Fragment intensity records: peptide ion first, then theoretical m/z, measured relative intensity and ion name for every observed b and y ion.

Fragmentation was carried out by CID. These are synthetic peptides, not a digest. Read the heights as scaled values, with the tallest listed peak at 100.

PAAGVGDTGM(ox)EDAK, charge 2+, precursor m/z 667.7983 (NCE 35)
218.150	26	y2
240.134	9	b3
297.156	13	b4
333.177	8	y3
384.166	1	y7++
396.224	27	b5
453.246	4	b6
462.219	3	y4
470.190	1	y9++
519.724	2	y10++
548.235	3	y11++
568.273	26	b7
583.753	15	y12++
609.255	2	y5
619.272	6	y13++
726.342	1	b9
767.324	31	y7
873.377	2	b10
882.351	15	y8
939.372	99	y9
1002.420	11	b11
1038.441	12	y10
1095.462	21	y11
1117.447	100	b12
1166.499	24	y12
1188.484	9	b13
1237.536	2	y13

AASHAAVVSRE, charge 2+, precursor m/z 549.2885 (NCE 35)
230.114	1	b3
295.169	1	y5++
304.162	4	y2
354.195	1	b8++
366.206	1	y7++
367.172	17	b4
391.194	17	y3
397.711	1	b9++
434.735	54	y8++
438.210	33	b5
475.762	36	b10++
478.251	44	y9++
490.262	36	y4
509.247	22	b6
513.770	8	y10++
589.330	38	y5
608.315	17	b7
660.367	100	y6
707.383	12	b8
731.405	81	y7
794.416	2	b9
868.464	6	y8
950.517	1	b10
955.496	4	y9
1026.533	1	y10

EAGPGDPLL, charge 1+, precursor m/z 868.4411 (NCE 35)
245.186	1	y2
258.108	1	b3
342.239	37	y3
355.161	1	b4
412.183	1	b5
457.266	3	y4
514.287	1	y5
527.210	30	b6
611.340	62	y6
624.262	1	b7
668.361	100	y7
737.346	35	b8
739.398	1	y8

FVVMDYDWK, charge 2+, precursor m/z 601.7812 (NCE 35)
247.144	30	b2
306.145	1	y4++
333.192	8	y2
346.213	12	b3
363.658	1	y5++
429.179	1	y6++
448.219	3	y3
477.253	3	b4
478.713	6	y7++
528.247	1	y8++
592.280	14	b5
611.282	5	y4
726.309	15	y5
755.343	2	b6
857.350	38	y6
870.370	8	b7
956.418	100	y7
1055.487	2	y8
1056.450	3	b8

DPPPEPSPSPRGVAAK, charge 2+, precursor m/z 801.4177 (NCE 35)
289.187	1	y3
310.140	1	b3
388.255	1	y4
393.235	1	y8++
407.193	1	b4
445.277	1	y5
533.804	1	y11++
536.235	1	b5
579.283	1	b11++
598.325	1	y12++
601.378	1	y6
633.288	1	b6
646.852	1	y13++
657.328	1	b13++
692.846	1	b14++
695.378	5	y14++
698.431	1	y7
720.320	1	b7
728.365	1	b15++
743.904	100	y15++
785.463	1	y8
882.516	1	y9
904.405	1	b9
969.548	1	y10
1066.600	1	y11
1157.559	1	b11
1195.643	1	y12
1292.696	1	y13
1313.648	1	b13
1384.686	1	b14
1389.749	1	y14
1455.723	1	b15

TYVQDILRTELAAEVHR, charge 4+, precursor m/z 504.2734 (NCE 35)
156.593	1	y2++
175.119	6	y1
204.447	1	y5+++
206.127	4	y3++
228.126	9	y6+++
265.118	100	b2
265.821	17	y7+++
270.648	3	y4++
306.167	11	y5++
312.178	15	y2
341.685	7	y6++
342.517	1	y9+++
364.187	13	b3
394.551	5	y10+++
398.227	9	y7++
411.246	18	y3
432.246	9	y11+++
462.749	3	y8++
492.245	11	b4
495.274	26	b8++
508.283	3	y13+++
513.272	4	y9++
540.289	19	y4
545.798	32	b9++
591.323	8	y10++
607.272	8	b5
610.320	9	b10++
611.326	25	y5
638.346	36	y16+++
647.865	13	y11++
666.862	6	b11++
682.363	13	y6
702.380	12	b12++
704.407	12	y12++
720.356	3	b6
737.899	5	b13++
761.920	34	y13++
795.447	5	y7
802.420	5	b14++
825.950	9	y14++
833.440	1	b7
851.954	1	b15++
875.484	1	y15++
920.484	1	b16++
924.490	1	y8
989.541	1	b8
1025.537	1	y9
1219.632	1	b10
1332.716	1	b11
1403.753	1	b12

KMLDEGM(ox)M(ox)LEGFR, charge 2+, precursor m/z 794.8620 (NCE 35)
260.143	2	b2
322.187	3	y2
337.663	1	b6++
373.227	9	b3
379.209	31	y3
411.180	1	b7++
458.207	1	y7++
488.254	45	b4
508.251	13	y4
541.240	2	b9++
551.239	2	y9++
605.761	1	b10++
608.752	2	y10++
617.296	14	b5
621.336	11	y5
634.272	1	b11++
665.294	9	y11++
674.318	3	b6
730.815	100	y12++
768.371	13	y6
821.353	3	b7
915.406	5	y7
968.389	3	b8
972.428	35	y8
1081.473	5	b9
1101.470	66	y9
1210.515	21	b10
1216.497	26	y10
1267.537	2	b11
1329.581	22	y11
1414.605	6	b12
1460.622	14	y12

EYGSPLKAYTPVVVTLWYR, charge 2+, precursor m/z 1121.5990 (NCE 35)
338.182	2	y2
350.135	1	b3
437.167	1	b4
505.253	2	b9++
524.262	7	y3
534.219	1	b5
604.303	1	b11++
617.353	1	y10++
637.346	6	y4
647.304	4	b6
703.372	2	b13++
738.393	15	y5
775.398	5	b7
798.451	14	y13++
803.430	1	b15++
837.462	17	y6
846.436	16	b8
903.519	42	y15++
936.530	12	y7
947.035	4	y16++
975.546	15	y17++
1009.499	18	b9
1034.543	2	b18++
1035.599	4	y8
1057.078	31	y18++
1110.547	5	b10
1132.651	83	y9
1207.599	1	b11
1233.699	62	y10
1306.668	2	b12
1396.762	81	y11
1405.736	5	b13
1467.799	100	y12
1504.805	3	b14
1595.894	20	y13
1605.852	1	b15
1708.979	2	y14
1718.936	3	b16
1806.031	5	y15
1893.063	1	y16
1905.016	1	b17

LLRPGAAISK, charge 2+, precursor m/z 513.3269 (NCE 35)
147.113	1	y1
227.175	2	b2
234.145	32	y2
245.155	1	y5++
269.179	1	b5++
304.698	1	b6++
322.192	1	y7++
340.216	3	b7++
347.229	6	y3
383.277	23	b3
396.758	7	b8++
400.243	4	y8++
418.266	3	y4
440.274	9	b9++
456.785	5	y9++
480.329	1	b4
489.303	2	y5
537.351	1	b5
546.325	1	y6
608.388	8	b6
643.377	26	y7
679.425	36	b7
792.509	100	b8
799.478	6	y8
879.541	40	b9
912.562	1	y9